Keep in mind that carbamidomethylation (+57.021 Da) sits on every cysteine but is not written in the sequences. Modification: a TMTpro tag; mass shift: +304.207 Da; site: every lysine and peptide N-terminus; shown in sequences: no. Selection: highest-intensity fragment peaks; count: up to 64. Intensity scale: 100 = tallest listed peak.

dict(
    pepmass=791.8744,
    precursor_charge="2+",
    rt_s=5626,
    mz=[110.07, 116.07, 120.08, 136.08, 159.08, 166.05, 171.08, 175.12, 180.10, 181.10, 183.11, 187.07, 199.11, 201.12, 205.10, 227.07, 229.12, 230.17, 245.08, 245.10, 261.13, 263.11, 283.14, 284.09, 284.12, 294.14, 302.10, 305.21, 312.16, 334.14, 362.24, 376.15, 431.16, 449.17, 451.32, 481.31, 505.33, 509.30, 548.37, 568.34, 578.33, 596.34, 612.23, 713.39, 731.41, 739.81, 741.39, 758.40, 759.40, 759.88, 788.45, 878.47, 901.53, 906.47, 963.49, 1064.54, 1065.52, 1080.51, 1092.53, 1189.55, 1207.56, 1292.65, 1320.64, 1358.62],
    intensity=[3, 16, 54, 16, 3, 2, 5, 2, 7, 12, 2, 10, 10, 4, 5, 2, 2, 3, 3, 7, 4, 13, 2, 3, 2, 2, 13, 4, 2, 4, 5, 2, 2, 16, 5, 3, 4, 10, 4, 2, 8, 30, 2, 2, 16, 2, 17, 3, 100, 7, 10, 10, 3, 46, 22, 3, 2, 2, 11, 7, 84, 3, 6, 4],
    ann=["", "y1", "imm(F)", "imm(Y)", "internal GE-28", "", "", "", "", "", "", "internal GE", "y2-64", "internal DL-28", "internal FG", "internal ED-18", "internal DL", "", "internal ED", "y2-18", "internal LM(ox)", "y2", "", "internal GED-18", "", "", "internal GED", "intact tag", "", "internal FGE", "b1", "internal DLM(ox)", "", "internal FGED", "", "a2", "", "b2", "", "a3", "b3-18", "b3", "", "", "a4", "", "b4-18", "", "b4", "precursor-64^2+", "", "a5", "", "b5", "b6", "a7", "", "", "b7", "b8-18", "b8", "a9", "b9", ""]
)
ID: GFSYFGEDLM(ox)P
Estimated probability: 0.99
Alternatives: n/a
Molecular formula: C67[13C]7H104N12[15N]2O22S; Theoretical neutral mass: 1581.7346 Da; Intensity explained: 87%; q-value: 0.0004

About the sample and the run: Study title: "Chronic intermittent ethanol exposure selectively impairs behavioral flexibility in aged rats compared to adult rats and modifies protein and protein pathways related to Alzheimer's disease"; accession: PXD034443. Organism: Rattus norvegicus. The sample: material: hippocampus; time: young adult (8 weeks old at start); tmt mix: ethanol gavage and water gavage rats; fraction: 23. The digesting enzyme was trypsin. The spectra were recorded on Q Exactive HF.